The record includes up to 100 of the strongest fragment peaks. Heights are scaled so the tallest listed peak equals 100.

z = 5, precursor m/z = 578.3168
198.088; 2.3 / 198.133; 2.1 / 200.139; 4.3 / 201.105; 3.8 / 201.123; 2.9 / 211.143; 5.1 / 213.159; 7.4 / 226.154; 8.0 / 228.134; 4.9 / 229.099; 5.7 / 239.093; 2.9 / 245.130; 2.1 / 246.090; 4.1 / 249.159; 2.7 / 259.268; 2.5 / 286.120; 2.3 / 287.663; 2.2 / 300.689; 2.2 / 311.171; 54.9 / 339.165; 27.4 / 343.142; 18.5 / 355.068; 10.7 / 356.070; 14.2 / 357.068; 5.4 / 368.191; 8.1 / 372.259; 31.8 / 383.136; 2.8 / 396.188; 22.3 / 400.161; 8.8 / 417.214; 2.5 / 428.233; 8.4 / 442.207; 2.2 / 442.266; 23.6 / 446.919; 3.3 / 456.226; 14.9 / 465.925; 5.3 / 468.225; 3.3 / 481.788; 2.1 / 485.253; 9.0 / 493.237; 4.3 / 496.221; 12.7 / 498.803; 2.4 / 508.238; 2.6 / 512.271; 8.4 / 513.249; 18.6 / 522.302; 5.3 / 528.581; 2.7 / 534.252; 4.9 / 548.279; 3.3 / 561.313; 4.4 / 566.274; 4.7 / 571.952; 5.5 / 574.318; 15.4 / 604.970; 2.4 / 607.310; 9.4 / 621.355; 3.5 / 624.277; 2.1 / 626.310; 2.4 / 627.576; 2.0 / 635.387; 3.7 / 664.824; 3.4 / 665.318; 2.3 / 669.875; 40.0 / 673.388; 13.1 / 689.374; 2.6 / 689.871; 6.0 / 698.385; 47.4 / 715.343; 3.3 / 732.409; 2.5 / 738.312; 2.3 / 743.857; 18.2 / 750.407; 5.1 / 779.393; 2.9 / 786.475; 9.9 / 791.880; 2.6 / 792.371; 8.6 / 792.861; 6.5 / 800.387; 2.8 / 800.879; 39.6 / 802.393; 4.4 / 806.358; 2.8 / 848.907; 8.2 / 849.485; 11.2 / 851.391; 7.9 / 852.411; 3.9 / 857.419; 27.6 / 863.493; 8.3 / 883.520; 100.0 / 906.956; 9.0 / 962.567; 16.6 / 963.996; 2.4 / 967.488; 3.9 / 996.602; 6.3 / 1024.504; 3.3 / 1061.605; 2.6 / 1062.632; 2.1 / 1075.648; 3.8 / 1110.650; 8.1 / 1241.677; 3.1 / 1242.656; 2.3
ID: ISAIHILDVLVLNGTDVREQHFNQR, secure
Mods: none
Elemental formula: C127H207N39O38
Mass error: +0.4 ppm
Intensity explained: 20%
Backbone bonds with an ion: 13 of 24
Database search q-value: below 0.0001
Measured neutral mass: 2886.548 Da
Assigned peaks: b2 (201.123) | y3 (417.214) | b9(2+) (481.788) | b5 (522.302) | y13(3+) (534.252) | y14(3+) (571.952) | y15(3+) (604.970) | y9(2+) (607.310) | b6 (635.387) | y10(2+) (664.824) | y11(2+) (715.343) | y12(2+) (743.857) | y13-H2O(2+) (791.880) | y13-NH3(2+) (792.371) | y13(2+) (800.879) | y14-NH3(2+) (848.907) | y14(2+) (857.419) | b8 (863.493) | y15(2+) (906.956) | b9 (962.567) | b10 (1075.648)

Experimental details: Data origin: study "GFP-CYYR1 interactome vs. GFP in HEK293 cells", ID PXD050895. Species: Homo sapiens. Experimental condition: strain: HEK293; material: cell lysate; extract: GFP-Trap affinity pull-down. For digestion, trypsin was used. Spectra were recorded on Q Exactive HF-X using HCD fragmentation.